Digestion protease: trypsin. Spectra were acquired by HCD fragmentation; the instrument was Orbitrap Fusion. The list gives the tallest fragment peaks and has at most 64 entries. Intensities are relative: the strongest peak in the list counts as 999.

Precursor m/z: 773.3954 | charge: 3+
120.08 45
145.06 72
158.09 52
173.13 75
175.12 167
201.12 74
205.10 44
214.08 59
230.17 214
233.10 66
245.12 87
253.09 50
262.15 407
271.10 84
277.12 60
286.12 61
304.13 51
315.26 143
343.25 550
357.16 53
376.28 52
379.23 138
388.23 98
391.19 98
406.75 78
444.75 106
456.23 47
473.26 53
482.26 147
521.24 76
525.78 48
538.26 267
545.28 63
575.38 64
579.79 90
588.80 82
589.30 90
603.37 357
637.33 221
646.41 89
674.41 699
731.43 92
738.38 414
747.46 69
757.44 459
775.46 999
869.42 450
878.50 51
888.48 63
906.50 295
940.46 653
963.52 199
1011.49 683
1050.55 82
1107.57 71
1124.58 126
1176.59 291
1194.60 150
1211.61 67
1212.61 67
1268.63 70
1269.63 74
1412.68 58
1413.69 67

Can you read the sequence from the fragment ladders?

The precursor at m/z 773.3954 with charge 3+ has a neutral mass of 2317.164 Da.

y ladder, starting at 19.018 for water plus a proton, read from the C-terminus:
y1 175.12: +156.10 = R
y2 262.15: +87.03 = S
y3 391.19: +129.04 = E
y4 538.26: +147.07 = F
y5 637.33: +99.07 = V
y6 738.38: +101.05 = T
y7 869.42: +131.04 = M
y8 940.46: +71.04 = A
y9 1011.49: +71.03 = A
y10 1124.58: +113.09 = L/I
y11 1211.61: +87.03 = S
y12 1268.63: +57.02 = G
y14 1412.68: +144.05 = a gap consistent with G + S
From: last y ion; to: whole peptide (MH+); difference: 905.49 = residues not identified by this step

Start at 1.007 (a proton) and follow the b series from the N-terminus:
b1 343.25: +342.24 = L/I with the terminal +229.16
b3 603.37: +260.12 = a gap consistent with L/I + M(+15.99), or P + Y
b4 674.41: +71.04 = A
b5 775.46: +101.05 = T
b6 906.50: +131.04 = M
b7 963.52: +57.02 = G
b8 1050.55: +87.03 = S
b9 1107.57: +57.02 = G
b10 1194.60: +87.03 = S

These steps get as far as [+229.1629]-L[gap 260.12]ATMGSGSLAAMTVFESR, leaving the gaps open. Each L may be isoleucine.

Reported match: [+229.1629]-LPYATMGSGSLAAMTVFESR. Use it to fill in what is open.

PY weighs 260.116, for the gap of 260.12.
Its calculated mass is 2317.165 Da, and the precursor gives 2317.164.

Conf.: 99%
Marked peaks:
ion	m/z
y1	175.12
y2	262.15
y3	391.19
y4	538.26
y5	637.33
y6	738.38
y7	869.42
y8	940.46
y9	1011.49
y10	1124.58
y11	1211.61
y12	1268.63
y14	1412.68
b1	343.25
b3	603.37
b4	674.41
b5	775.46
b6	906.50
b7	963.52
b8	1050.55
b9	1107.57
b10	1194.60
y1-NH3	158.09
y2-NH3	245.12
y4-NH3	521.24
b5-H2O	757.44
b6-H2O	888.48
b10-H2O	1176.59
a1	315.26
a3	575.38
a4	646.41
a5	747.46
a6	878.50
int GS	145.06
int SL-CO	173.13
int SL	201.12
int TM-CO	205.10
int TM	233.10
int FE	277.12
int ATM-H2O	286.12
int ATM	304.13
F immonium	120.08
tag ion	230.17
y11 iso1	1212.61
y12 iso1	1269.63
y14 iso1	1413.69